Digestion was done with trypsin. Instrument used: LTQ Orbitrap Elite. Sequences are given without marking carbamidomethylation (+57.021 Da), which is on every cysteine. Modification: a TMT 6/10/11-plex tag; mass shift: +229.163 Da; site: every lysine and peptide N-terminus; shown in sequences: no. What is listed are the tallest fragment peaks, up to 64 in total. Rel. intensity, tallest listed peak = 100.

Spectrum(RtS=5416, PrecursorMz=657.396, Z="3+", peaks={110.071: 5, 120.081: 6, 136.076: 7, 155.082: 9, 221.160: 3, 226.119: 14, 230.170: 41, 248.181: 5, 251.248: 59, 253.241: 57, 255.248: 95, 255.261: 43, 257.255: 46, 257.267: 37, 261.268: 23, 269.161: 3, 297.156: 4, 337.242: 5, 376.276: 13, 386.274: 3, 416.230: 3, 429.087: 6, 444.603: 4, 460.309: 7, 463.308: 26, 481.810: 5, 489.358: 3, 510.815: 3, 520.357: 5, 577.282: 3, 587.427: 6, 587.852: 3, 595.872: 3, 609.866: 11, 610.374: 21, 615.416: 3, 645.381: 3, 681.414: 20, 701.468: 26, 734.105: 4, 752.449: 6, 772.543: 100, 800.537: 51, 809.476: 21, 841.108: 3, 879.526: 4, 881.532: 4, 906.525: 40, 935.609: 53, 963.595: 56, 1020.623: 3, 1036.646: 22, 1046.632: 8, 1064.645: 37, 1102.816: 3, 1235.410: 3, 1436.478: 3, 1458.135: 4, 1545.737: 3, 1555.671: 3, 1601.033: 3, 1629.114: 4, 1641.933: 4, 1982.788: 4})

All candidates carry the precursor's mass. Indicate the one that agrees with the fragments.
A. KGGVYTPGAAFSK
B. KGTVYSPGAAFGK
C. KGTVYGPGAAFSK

A.

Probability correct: 99%
Fragment ions:
y1+	376.276
y2+	463.308
y3+	610.374
y4+	681.414
y5+	752.449
y6+	809.476
y7+	906.525
b1+	587.427
b3+	701.468
b4+	800.537
b5+	963.595
b6+	1064.645
b8++	609.866
b9++	645.381
b6-H2O+	1046.632
a4+	772.543
a5+	935.609
int. PGA	226.119
int. PGAA	297.156
Imm-F	120.081
Imm-Y	136.076
whole tag	230.170